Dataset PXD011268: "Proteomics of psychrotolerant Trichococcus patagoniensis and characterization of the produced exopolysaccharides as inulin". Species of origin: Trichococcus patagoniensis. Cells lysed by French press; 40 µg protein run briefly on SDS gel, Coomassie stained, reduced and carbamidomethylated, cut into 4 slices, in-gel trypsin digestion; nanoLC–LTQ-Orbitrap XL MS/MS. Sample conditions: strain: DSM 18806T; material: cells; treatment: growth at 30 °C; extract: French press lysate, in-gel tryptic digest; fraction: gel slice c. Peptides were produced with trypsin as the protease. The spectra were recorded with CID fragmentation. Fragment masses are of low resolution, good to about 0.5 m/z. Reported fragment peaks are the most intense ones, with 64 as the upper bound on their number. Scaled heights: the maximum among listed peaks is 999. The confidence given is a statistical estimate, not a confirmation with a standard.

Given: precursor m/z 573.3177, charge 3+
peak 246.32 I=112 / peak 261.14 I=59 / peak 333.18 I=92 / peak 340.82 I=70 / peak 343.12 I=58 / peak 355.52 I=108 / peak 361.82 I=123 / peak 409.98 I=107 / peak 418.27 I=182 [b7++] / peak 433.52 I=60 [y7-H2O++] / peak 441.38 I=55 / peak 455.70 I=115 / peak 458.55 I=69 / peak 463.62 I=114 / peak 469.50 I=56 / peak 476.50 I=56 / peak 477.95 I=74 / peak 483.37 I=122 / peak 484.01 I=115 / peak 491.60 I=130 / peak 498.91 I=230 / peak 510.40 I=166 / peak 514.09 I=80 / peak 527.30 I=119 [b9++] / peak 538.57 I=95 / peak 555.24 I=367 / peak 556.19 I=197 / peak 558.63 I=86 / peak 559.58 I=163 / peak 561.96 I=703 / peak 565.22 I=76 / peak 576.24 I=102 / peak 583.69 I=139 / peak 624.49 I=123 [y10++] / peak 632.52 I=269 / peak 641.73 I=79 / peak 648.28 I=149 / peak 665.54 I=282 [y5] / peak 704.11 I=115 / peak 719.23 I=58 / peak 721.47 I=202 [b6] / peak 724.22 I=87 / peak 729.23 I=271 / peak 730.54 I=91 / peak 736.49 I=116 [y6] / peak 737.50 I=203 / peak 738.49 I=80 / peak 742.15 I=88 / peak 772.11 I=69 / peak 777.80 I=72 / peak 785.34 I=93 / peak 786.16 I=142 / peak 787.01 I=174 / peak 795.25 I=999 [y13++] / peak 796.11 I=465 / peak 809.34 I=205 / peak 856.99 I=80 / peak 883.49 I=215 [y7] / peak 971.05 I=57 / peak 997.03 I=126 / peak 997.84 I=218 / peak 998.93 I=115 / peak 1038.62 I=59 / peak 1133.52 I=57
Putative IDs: {"KNEVLHNFALEYIK": "99%"}
Modified residues: none
Chemical formula: C80H124N20O22
Precursor error: +6.6 ppm
Intensity explained: 24%
Protein match: Glycosyl transferase family 1 (C8U37_10243, A0A2T5IQ76)
Residues: 169-182
Taxon: Trichococcus patagoniensis
Observed mass: 1716.931 Da
Stretches of unproven order: N2-V4, L5-H6, L10-K14